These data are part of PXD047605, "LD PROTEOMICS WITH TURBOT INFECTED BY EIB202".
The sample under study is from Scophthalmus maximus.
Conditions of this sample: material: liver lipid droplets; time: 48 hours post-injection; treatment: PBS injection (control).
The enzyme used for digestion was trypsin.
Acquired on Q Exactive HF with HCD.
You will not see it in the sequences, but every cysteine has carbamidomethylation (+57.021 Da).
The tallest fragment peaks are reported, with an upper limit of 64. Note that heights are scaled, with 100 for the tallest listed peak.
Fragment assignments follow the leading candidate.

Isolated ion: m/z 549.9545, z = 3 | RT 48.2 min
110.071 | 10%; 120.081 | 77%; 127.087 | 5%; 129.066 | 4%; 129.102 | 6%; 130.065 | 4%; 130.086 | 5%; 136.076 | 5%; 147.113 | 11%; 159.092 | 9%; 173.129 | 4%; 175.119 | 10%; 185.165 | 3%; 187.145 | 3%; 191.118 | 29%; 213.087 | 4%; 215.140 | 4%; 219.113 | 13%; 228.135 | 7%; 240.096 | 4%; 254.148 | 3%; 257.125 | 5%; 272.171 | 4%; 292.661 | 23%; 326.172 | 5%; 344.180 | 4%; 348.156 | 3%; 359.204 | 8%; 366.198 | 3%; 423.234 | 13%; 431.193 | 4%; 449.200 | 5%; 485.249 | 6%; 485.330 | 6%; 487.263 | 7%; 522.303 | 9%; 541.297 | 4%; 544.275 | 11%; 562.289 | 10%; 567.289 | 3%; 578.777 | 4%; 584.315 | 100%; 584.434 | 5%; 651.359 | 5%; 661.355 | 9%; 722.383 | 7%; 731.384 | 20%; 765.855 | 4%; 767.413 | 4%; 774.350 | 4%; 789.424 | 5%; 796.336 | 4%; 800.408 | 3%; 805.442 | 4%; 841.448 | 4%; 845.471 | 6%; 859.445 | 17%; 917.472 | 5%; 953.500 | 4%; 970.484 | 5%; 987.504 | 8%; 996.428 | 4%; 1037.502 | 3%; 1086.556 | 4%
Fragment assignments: 120.081 Imm-F, 175.119 y1, 187.145 int. TL-CO, 191.118 a2, 215.140 int. TL, 219.113 b2, 228.135 int. VQ, 257.125 int. QQ, 272.171 y2, 292.661 y5(2+), 326.172 int. ETL-H2O, 344.180 int. ETL, 348.156 b3, 359.204 y3, 366.198 y6(2+), 431.193 b4-H2O, 449.200 b4, 485.249 y8-H2O(2+), 487.263 y4, 544.275 precursor-NH3(3+), 562.289 b5, 567.289 y5-NH3, 584.315 y5, 661.355 b6, 731.384 y6, 789.424 b7, 859.445 y7, 917.472 b8, 970.484 y8-NH3, 987.504 y8, 1086.556 y9
Sequences that fit:
* AFETLVQQFPQSPR: 99%
PTMs: none
Error: +0.0 ppm
Intensity explained: 71%
Cleavages seen: 12 of 13
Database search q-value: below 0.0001